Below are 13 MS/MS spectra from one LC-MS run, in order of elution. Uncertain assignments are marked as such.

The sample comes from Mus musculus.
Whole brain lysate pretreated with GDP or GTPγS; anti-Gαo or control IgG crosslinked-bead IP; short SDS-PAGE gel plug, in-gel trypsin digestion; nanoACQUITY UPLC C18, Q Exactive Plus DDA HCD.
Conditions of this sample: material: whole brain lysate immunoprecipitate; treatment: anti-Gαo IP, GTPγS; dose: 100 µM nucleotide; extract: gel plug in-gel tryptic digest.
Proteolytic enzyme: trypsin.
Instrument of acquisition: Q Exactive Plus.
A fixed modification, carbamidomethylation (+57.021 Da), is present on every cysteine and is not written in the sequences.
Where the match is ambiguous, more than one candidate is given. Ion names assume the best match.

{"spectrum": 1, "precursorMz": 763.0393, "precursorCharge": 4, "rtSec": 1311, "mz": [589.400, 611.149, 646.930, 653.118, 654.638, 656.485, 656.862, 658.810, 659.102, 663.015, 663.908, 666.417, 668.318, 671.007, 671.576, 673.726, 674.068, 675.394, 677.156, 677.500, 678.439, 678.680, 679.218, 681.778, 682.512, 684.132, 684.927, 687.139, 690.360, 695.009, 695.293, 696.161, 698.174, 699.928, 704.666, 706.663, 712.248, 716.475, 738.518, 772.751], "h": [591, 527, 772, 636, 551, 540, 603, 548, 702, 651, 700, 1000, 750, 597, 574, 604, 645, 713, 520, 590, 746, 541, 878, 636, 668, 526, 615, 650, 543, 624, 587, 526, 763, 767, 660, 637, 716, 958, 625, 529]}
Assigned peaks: none made
Rank 1: none found

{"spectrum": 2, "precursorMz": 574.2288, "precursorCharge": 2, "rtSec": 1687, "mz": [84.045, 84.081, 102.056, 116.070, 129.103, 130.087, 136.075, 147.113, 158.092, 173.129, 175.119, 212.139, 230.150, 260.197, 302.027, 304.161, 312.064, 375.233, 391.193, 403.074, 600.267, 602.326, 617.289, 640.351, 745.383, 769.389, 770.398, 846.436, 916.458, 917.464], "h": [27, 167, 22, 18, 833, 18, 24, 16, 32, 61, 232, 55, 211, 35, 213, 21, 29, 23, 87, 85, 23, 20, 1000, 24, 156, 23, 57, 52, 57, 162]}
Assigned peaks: none made
Rank 1: no peptide assigned

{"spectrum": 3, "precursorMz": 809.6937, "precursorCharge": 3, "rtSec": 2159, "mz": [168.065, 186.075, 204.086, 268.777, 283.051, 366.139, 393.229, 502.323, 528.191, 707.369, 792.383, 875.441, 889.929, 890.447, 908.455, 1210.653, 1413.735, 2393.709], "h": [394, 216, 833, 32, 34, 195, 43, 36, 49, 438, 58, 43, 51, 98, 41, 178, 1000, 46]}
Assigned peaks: none made
Rank 1: no peptide assigned

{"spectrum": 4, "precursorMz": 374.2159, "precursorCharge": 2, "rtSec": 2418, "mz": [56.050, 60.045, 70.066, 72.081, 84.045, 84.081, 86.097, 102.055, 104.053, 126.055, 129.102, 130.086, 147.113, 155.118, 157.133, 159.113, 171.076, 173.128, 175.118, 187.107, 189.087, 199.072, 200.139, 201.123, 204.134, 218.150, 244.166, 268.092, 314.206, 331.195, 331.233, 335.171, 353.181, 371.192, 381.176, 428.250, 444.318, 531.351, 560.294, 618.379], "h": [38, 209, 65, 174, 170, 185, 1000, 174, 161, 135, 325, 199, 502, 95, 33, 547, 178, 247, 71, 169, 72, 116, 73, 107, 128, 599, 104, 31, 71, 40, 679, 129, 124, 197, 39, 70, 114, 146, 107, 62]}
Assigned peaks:
147.113: y1 +K
218.150: y2 +A
331.233: y3 +L
444.318: y4 +I
531.351: y5 +S
618.379: y6 +S
129.102: y1-H2O
130.086: y1-NH3
200.139: y2-H2O
201.123: y2-NH3
314.206: y3-NH3
199.072: b2-H2O
102.055: a1
189.087: a2
60.045: immonium S
84.045: immonium E-H2O
84.081: immonium K-NH3
86.097: immonium L/I
Rank 1: ESSILAK [98%]

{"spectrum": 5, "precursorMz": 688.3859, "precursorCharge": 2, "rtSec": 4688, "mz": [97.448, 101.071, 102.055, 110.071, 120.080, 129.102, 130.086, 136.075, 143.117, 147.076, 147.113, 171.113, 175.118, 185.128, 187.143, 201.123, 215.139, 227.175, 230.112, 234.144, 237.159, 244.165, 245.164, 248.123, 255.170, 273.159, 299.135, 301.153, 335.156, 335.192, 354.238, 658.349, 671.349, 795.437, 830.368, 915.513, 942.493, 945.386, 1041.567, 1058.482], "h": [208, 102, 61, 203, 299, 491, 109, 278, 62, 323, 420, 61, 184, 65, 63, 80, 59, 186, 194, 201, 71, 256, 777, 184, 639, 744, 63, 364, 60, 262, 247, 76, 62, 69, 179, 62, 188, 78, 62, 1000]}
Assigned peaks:
147.113: y1 +K
234.144: y2 +S
335.192: y3 +T
171.113: b2 +AV
795.437: b7
942.493: b8 +F
1041.567: b9 +V
129.102: y1-H2O
130.086: y1-NH3
143.117: a2
102.055: immonium E
120.080: immonium F
Rank 1: AVPREELFVTSK [85%]

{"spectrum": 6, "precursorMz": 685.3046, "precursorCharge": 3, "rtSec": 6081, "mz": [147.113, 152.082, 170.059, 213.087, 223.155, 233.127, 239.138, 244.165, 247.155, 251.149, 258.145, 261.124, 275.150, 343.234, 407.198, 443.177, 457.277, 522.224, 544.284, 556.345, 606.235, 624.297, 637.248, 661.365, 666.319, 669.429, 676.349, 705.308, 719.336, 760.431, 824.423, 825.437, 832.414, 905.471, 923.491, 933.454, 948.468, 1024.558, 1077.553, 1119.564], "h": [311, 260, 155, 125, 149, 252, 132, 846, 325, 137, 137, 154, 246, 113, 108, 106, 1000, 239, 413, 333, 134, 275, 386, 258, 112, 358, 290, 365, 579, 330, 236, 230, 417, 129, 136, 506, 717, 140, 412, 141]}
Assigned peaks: none made
Rank 1: no reliable match

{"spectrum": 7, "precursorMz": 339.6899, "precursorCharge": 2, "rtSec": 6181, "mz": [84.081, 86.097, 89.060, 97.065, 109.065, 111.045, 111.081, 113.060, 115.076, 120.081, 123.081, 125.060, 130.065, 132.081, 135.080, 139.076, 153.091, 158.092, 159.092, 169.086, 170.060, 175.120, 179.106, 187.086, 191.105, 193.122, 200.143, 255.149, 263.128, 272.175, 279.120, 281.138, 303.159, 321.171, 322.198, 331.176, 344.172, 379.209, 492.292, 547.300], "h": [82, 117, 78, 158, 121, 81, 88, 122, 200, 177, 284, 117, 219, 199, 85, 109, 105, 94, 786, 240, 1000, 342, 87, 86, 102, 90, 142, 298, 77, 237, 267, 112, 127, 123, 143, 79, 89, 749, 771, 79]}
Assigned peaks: none made
Rank 1: unassigned

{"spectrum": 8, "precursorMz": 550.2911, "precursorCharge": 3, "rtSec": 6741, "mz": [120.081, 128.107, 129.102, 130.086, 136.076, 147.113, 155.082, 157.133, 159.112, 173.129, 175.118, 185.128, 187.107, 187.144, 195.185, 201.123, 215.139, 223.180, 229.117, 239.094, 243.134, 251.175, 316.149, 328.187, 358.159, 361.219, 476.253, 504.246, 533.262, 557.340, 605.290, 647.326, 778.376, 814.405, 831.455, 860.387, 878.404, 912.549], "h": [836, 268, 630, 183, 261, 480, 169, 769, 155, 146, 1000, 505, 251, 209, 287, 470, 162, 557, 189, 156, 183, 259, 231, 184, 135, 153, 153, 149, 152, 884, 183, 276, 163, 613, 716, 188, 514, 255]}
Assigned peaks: none made
Rank 1: no peptide assigned

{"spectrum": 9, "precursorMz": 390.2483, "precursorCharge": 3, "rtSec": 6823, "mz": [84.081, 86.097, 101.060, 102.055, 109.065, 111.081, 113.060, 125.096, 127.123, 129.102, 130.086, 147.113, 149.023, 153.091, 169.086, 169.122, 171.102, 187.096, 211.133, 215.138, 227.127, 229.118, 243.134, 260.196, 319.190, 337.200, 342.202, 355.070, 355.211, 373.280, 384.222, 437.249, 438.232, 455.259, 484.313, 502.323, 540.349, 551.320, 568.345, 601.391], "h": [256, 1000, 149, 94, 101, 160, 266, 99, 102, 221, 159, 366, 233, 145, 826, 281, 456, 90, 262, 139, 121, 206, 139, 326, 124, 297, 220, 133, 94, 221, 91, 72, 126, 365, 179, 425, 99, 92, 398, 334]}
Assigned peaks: none made
Rank 1: no peptide assigned

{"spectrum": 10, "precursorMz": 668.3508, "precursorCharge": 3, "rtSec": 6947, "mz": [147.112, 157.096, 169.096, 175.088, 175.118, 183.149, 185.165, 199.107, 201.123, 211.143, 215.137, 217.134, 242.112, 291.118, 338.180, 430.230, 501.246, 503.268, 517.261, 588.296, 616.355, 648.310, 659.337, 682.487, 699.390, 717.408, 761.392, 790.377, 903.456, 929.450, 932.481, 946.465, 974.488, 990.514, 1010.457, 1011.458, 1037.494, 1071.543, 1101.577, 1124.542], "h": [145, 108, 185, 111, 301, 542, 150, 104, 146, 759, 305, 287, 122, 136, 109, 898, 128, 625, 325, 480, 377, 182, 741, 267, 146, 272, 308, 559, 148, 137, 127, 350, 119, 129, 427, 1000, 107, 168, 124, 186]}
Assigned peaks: none made
Rank 1: none found

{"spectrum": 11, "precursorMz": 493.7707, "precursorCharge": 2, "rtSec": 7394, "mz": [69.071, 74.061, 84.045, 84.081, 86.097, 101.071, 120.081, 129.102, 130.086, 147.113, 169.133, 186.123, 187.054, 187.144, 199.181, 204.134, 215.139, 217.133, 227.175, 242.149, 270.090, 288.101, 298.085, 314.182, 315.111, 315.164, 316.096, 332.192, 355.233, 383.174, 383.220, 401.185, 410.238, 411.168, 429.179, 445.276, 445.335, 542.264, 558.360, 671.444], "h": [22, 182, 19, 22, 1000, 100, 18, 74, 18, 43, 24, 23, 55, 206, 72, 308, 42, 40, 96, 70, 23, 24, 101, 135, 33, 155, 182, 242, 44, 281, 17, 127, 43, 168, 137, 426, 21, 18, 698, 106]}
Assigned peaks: none made
Rank 1: unknown

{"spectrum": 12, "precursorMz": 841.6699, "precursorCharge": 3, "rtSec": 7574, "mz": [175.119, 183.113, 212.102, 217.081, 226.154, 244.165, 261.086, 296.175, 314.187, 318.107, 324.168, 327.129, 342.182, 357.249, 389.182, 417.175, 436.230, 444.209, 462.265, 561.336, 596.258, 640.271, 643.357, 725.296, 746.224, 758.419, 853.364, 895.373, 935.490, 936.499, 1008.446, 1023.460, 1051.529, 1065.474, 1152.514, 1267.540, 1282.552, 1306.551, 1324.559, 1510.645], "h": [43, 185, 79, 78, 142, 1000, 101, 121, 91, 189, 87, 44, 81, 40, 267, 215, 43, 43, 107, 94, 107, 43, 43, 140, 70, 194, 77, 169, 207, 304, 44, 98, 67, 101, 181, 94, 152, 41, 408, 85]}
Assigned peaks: none made
Rank 1: unknown

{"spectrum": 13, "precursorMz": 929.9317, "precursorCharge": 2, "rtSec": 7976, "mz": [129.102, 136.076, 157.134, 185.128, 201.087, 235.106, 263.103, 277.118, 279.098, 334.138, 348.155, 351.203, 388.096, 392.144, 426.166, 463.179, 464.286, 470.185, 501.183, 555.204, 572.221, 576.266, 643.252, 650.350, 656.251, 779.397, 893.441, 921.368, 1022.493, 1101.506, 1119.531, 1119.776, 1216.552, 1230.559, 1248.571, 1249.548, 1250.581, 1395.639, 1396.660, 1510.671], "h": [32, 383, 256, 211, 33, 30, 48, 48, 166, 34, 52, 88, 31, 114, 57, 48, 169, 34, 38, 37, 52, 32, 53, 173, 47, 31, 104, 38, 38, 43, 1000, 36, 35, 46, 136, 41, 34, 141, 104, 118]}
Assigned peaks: none made
Rank 1: not identified
A peptide near this m/z would explain some peaks: ALYDFEPENEGELGFK (2+), giving b2 185.128, y3 351.203, y4 464.286, y6 650.350, y7 779.397, y8 893.441, y10 1119.531, y11 1248.571, y12 1395.639, y13 1510.671